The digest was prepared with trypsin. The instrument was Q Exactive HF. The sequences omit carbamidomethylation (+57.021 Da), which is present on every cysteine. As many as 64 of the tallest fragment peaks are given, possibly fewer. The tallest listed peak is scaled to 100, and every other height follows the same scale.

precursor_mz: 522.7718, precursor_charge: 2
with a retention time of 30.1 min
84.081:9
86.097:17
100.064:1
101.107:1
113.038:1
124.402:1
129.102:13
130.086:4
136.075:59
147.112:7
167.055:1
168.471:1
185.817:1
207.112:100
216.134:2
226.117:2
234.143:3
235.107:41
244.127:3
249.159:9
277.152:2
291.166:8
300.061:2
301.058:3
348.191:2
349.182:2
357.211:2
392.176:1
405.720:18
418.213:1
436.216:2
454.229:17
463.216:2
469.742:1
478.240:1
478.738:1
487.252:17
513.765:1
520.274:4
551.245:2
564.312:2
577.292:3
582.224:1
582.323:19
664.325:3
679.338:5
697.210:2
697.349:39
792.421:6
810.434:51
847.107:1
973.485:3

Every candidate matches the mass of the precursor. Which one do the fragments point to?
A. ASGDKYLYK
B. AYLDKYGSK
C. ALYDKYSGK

Final answer: B, AYLDKYGSK.

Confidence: almost certain
Fragment ions:
mz,ion
147.112,y1
234.143,y2
291.166,y3
454.229,y4
582.323,y5
697.349,y6
349.182,y6(2+)
810.434,y7
405.720,y7(2+)
487.252,y8(2+)
235.107,b2
348.191,b3
463.216,b4
129.102,y1-H2O
130.086,y1-NH3
216.134,y2-H2O
436.216,y4-H2O
564.312,y5-H2O
679.338,y6-H2O
792.421,y7-H2O
478.738,y8-NH3(2+)
207.112,a2
513.765,p-H2O(2+)
244.127,internal DK
249.159,internal YL-CO
277.152,internal YL
357.211,internal LDK
520.274,internal YLDK
84.081,Imm-K-NH3
86.097,Imm-L/I
101.107,Imm-K
136.075,Imm-Y